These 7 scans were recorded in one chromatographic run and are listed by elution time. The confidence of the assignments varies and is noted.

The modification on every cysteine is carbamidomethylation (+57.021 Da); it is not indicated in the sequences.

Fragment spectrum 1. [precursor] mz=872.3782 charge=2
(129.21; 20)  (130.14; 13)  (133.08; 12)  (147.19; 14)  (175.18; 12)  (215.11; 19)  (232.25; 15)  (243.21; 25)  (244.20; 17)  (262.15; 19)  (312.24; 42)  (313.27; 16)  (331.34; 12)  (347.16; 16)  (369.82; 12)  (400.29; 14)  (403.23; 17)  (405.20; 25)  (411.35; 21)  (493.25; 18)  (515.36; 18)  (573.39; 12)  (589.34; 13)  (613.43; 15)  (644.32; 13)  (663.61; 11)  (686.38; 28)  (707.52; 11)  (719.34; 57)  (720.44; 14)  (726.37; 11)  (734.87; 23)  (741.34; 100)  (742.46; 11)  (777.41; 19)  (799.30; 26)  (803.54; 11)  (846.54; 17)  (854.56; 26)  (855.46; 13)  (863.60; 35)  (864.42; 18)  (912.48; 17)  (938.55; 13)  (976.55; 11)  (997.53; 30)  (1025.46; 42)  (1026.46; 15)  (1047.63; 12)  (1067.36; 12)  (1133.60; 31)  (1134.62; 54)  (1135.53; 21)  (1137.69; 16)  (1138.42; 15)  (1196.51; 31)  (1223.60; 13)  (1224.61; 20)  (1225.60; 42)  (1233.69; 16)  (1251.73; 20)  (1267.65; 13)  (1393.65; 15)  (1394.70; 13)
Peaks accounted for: 719.34 (y6); 1025.46 (b10); 863.60 (parent-H2O^2); 1196.51 (y10); 799.30 (b8); 734.87 (y13^2); 129.21 (y1-H2O); 262.15 (y2); 493.25 (y4); 912.48 (b9); 1393.65 (b13-H2O); 1026.46 (b10 iso1); 147.19 (y1 or a2); 720.44 (y6 iso1); 1223.60 (a12); 644.32 (b7-H2O); 1267.65 (y11); 1394.70 (b13-H2O iso1); 175.18 (b2)
Sequence: SSTSNANDIIPECADK, carrying a sodium ion in place of a proton (+21.982 Da) at an undetermined site (confidence 0.90)

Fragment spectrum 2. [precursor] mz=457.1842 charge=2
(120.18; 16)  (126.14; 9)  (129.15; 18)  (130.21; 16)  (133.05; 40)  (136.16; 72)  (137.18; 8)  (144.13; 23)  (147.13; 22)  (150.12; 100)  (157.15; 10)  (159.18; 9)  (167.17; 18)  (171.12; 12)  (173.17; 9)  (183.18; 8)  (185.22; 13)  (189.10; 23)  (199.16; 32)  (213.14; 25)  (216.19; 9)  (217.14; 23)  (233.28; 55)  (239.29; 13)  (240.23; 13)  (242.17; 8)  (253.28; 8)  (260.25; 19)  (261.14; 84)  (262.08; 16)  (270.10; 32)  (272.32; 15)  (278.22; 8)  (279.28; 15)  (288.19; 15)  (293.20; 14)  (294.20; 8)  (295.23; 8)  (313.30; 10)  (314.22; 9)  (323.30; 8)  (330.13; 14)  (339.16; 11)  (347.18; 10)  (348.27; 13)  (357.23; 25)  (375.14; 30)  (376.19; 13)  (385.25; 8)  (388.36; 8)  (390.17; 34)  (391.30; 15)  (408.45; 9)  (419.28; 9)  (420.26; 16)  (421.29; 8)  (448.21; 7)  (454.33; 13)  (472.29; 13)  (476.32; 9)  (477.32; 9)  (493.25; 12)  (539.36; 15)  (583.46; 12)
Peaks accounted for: 150.12 (y1); 136.16 (imm. Y); 199.16 (b2-H2O); 270.10 (b3-H2O); 375.14 (b4); 357.23 (b4-H2O); 217.14 (b2); 189.10 (a2); 260.25 (a3); 288.19 (b3); 539.36 (y4); 279.28 (y2); 472.29 (b5); 448.21 (parent-H2O^2)
Sequence: DTASPYEM (confidence 0.99)
Monoisotopic mass: 912.3535 Da | Explained intensity: 36% | Bonds covered: 6 of 7

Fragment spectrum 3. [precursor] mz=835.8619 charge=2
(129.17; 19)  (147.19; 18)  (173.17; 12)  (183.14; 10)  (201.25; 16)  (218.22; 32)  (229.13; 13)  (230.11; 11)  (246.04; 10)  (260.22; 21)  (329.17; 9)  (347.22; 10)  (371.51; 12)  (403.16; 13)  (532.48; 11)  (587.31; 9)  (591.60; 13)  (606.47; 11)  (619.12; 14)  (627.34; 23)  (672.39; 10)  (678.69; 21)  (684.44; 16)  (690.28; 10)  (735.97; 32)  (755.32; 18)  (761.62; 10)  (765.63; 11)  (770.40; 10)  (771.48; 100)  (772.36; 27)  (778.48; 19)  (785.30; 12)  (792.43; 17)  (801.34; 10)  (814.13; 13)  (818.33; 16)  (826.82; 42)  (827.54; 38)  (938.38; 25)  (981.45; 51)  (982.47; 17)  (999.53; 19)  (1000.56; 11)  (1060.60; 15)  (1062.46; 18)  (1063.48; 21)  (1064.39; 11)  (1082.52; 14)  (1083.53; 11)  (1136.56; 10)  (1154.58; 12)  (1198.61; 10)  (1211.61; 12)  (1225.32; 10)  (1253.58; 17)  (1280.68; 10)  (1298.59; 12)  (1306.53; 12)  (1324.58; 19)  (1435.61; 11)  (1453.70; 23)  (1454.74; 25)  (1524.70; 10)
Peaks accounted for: no assignments
Sequence: unknown

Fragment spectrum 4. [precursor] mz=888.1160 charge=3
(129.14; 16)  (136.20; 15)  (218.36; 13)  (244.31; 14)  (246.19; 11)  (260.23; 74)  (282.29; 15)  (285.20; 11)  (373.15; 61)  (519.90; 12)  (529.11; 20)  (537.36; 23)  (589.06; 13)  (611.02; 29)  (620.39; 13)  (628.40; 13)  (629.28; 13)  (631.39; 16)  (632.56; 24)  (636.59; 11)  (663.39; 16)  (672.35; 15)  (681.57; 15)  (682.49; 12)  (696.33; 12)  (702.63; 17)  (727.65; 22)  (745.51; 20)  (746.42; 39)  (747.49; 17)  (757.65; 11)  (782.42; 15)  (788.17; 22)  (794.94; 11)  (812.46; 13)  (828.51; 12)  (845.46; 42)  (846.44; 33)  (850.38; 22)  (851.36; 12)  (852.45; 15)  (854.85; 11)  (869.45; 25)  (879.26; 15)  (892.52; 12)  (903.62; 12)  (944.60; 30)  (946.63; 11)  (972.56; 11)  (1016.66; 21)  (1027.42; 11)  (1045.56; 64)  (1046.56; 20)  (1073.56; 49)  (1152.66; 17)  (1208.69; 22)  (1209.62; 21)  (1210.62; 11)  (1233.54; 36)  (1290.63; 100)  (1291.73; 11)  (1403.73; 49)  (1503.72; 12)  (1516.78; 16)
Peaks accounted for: 1045.56 (y10); 373.15 (b6^2); 1073.56 (b10-H2O); 845.46 (y8); 746.42 (y7); 944.60 (y9); 727.65 (b13^2); 1208.69 (y11); 1209.62 (y11 iso1); 1046.56 (y10 iso1); 745.51 (b6); 747.49 (y7 iso1); 663.39 (b12^2); 631.39 (y6); 129.14 (y1-H2O); 136.20 (imm. Y); 903.62 (b8); 828.51 (y8-NH3); 972.56 (b9-H2O)
Sequence: PIHHFLGTSTFSQYTVVDENAVAK with an M+1 precursor (confidence 0.90)
Monoisotopic mass: 2660.3235 Da | Explained intensity: 36% | Bonds covered: 9 of 23

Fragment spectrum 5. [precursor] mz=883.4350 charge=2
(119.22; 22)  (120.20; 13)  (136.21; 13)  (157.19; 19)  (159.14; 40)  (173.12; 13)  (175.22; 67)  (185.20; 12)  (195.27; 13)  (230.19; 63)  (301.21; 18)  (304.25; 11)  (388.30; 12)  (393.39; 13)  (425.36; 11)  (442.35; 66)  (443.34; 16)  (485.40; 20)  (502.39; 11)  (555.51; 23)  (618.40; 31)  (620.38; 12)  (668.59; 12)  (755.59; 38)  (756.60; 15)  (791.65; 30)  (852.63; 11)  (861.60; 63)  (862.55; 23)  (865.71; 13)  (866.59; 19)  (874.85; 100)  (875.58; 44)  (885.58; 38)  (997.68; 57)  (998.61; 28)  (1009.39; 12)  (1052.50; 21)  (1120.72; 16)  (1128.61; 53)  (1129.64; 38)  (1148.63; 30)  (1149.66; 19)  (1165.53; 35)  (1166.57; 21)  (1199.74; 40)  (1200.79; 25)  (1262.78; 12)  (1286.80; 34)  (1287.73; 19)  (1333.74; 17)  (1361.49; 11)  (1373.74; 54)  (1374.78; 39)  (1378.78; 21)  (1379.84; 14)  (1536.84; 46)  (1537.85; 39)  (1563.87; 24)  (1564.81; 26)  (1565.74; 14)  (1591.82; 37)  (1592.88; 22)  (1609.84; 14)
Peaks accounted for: 874.85 (parent-H2O^2); 175.22 (y1); 997.68 (b8); 159.14 (imm. W); 1591.82 (b13); 618.40 (y5); 791.65 (y12^2); 1148.63 (b9); 998.61 (b8 iso1); 1564.81 (y12-NH3); 1563.87 (a13 or y12-H2O); 1592.88 (b13 iso1); 1052.50 (y8-NH3); 1378.78 (y11-NH3); 485.40 (b4); 157.19 (a2 or y1-H2O); 1149.66 (b9 iso1); 1333.74 (a11); 1565.74 (y12-NH3 iso1); 1379.84 (y11-NH3 iso1); 388.30 (y3-NH3); 185.20 (b2); 1262.78 (b10); 304.25 (y2)
Sequence: AIWNVINWENVTER plus a sodium ion in place of a proton (+21.982 Da), site not determined (confidence 0.90)

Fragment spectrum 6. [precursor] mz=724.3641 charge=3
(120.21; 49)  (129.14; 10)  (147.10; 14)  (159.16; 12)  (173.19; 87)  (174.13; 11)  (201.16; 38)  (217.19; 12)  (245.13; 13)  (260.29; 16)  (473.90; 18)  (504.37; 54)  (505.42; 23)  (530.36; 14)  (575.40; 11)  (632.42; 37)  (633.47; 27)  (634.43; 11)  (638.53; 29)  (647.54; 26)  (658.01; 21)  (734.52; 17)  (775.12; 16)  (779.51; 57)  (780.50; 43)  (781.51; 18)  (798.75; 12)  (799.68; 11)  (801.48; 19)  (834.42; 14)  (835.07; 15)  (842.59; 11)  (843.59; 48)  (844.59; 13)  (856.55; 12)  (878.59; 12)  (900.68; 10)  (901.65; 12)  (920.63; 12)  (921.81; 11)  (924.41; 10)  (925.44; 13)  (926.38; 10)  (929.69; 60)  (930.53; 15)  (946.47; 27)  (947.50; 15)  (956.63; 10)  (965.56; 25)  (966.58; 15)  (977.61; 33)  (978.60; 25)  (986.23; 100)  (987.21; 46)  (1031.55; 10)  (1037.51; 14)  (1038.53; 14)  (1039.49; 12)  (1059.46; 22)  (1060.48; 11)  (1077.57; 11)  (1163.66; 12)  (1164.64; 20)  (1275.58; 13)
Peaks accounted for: 986.23 (y18^2); 173.19 (a2); 929.69 (y17^2); 779.51 (y7); 504.37 (y4); 120.21 (imm. F); 843.59 (y15^2); 201.16 (b2); 632.42 (y6); 638.53 (b12-H2O^2); 946.47 (b9); 647.54 (b12^2); 965.56 (y9); 505.42 (y4 iso1); 1059.46 (b10); 658.01 (y18^3); 473.90 (b9^2); 775.12 (y14^2); 260.29 (y2); 947.50 (b9 iso1); 966.58 (y9 iso1); 147.10 (y1); 530.36 (b10^2); 834.42 (b16^2 or y15-H2O^2); 1275.58 (b12-H2O); 878.59 (y8); 920.63 (y17-H2O^2); 1060.48 (b10 iso1); 575.40 (y5); 129.14 (y1-H2O); 956.63 (b18^2)
Sequence: TVIGDHGDELFSVFGAPFLK with a sodium ion in place of a proton (+21.982 Da); the site is not settled (confidence 0.90)

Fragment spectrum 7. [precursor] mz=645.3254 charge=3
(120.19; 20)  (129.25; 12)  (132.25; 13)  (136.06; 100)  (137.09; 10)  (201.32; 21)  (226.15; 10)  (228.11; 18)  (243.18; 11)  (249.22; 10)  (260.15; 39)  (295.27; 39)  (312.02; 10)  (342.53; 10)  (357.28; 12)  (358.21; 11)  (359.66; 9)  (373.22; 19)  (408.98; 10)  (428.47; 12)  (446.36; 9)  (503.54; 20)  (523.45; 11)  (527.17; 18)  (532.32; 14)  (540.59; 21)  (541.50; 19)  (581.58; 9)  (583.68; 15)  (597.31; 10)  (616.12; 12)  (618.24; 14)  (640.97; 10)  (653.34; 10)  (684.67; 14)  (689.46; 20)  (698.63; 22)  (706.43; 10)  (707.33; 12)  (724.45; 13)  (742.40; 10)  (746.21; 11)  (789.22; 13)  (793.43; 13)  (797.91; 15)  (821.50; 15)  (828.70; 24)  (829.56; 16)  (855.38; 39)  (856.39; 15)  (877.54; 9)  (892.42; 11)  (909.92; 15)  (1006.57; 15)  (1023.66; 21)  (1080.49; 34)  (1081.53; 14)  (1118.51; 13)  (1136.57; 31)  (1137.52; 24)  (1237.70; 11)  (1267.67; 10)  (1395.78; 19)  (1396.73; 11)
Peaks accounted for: 136.06 (imm. Y); 260.15 (b2); 295.27 (y2); 855.38 (b7); 1080.49 (b10); 698.63 (b13^2); 689.46 (b13-H2O^2); 373.22 (b3); 1395.78 (b13); 856.39 (b7 iso1); 1081.53 (b10 iso1); 724.45 (b6-H2O); 132.25 (y1); 428.47 (b7^2); 1396.73 (b13 iso1); 243.18 (b2-NH3); 640.97 (b12^2); 597.31 (b11^2); 742.40 (b6)
Sequence: MQIMTHLPGAISDMIYI (confidence 0.99)
Monoisotopic mass: 1932.9511 Da | Explained intensity: 41% | Bonds covered: 10 of 16

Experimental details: The sample originates from Homo sapiens. Cleaved with trypsin. MS instrument: Orbitrap Fusion | fragmentation: HCD. Fragment m/z values are accurate only to about 0.5.